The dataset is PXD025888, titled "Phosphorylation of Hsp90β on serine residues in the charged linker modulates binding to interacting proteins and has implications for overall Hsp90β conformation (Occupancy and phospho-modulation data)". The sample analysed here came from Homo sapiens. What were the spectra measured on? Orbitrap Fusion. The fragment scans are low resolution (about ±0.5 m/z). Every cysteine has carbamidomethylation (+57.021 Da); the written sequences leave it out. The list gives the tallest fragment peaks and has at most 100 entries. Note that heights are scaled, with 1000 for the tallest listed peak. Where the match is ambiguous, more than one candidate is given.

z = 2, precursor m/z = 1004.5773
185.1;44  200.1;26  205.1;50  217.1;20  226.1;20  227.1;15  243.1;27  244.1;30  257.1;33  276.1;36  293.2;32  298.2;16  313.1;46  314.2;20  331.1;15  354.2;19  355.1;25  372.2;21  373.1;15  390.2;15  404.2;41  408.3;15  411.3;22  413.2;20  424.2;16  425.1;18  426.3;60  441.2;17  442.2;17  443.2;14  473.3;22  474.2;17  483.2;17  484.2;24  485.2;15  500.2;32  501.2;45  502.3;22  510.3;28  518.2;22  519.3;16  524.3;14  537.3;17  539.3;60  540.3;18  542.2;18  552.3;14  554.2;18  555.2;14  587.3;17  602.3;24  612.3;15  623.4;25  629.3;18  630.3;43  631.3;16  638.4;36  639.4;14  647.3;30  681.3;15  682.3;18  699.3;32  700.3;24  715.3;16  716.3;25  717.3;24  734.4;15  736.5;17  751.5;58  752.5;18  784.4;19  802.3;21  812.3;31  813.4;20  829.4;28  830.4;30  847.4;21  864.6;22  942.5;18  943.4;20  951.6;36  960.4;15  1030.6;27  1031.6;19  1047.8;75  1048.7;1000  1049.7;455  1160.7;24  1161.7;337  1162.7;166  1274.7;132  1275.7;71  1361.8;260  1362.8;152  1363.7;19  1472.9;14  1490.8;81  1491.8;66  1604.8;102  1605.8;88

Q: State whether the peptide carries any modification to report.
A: Affirmative: a heavy SILAC label on R18.

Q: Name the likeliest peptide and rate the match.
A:
1. FGAQNESLLPSILVLLQR(+10.01) (confidence 0.99)

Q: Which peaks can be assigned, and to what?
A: [(1048.7, "y9"), (1049.7, "y9 isotope"), (1161.7, "y10"), (1361.8, "y12"), (1162.7, "y10 isotope"), (1362.8, "y12 isotope"), (1274.7, "y11"), (1604.8, "y14"), (1605.8, "y14 isotope"), (1490.8, "y13"), (1275.7, "y11 isotope"), (1491.8, "y13 isotope"), (539.3, "y4"), (426.3, "y3"), (751.5, "y6"), (205.1, "b2"), (313.1, "y2"), (501.2, "b5-NH3"), (185.1, "y1"), (630.3, "b6-NH3"), (404.2, "b4"), (638.4, "y5"), (951.6, "y8"), (276.1, "b3"), (500.2, "b5-H2O"), (647.3, "b6"), (830.4, "b8-NH3"), (829.4, "b8-H2O"), (1030.6, "y9-H2O"), (716.3, "b7-H2O"), (864.6, "y7"), (518.2, "b5"), (847.4, "b8"), (943.4, "b9-NH3"), (540.3, "y4 isotope"), (752.5, "y6 isotope"), (631.3, "b6-NH3 isotope"), (639.4, "y5 isotope")]